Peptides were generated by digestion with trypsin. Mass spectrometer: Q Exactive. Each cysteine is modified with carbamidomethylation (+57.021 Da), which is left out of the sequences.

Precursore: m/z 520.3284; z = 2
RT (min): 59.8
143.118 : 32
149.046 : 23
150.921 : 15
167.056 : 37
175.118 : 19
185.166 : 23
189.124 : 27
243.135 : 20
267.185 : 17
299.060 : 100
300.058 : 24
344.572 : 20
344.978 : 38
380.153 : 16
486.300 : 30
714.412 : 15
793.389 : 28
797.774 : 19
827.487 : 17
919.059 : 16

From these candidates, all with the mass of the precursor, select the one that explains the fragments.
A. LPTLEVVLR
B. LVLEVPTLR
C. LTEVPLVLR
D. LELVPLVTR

B (LVLEVPTLR).

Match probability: 99%
Fragment annotation:
m/z 486.300: y4+
m/z 185.166: a2+
m/z 175.118: y1+
m/z 827.487: y7+
m/z 714.412: y6+